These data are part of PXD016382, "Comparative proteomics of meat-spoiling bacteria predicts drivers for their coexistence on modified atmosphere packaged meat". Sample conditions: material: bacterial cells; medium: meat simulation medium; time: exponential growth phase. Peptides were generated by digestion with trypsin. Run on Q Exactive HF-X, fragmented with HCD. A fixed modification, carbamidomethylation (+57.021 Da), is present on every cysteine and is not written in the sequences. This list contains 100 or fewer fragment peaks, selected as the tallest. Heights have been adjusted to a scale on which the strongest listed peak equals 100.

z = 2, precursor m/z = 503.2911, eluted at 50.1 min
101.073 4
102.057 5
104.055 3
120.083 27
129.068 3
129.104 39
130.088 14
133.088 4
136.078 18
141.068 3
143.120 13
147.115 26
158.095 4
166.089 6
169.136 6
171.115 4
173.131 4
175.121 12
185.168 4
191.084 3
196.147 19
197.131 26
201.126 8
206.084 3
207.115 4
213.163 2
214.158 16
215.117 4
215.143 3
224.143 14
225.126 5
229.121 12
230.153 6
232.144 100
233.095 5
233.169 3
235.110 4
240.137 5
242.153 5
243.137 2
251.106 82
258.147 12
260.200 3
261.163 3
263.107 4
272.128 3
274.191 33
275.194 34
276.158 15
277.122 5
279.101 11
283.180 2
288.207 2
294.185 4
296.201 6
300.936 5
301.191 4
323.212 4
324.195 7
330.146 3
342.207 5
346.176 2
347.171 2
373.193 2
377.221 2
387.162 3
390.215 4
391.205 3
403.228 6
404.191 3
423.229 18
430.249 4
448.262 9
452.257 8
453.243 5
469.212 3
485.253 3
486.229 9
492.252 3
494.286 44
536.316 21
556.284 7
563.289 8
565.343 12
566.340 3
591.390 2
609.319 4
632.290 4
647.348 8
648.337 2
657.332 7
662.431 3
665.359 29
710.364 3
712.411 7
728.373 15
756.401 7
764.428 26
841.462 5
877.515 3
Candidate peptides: {"QLVELFEK": 0.99}
Elemental formula: C47H76N10O14
Intensity explained: 39%
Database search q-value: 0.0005
Organism: Carnobacterium divergens
Order not fixed by the main ion series: none
Peak assignments:
147.12	y1+
276.16	y2+
423.23	y3+
536.32	y4+
665.36	y5+
764.43	y6+
877.52	y7+
242.15	b2+
129.10	y1-H2O+
130.09	y1-NH3+
258.15	y2-H2O+
647.35	y5-H2O+
648.34	y5-NH3+
224.14	b2-H2O+
225.13	b2-NH3+
323.21	b3-H2O+
324.20	b3-NH3+
452.26	b4-H2O+
453.24	b4-NH3+
565.34	b5-H2O+
712.41	b6-H2O+
841.46	b7-H2O+
101.07	a1+
214.16	a2+
494.29	parent-H2O++
342.21	internal LVE
102.06	imm. E
120.08	imm. F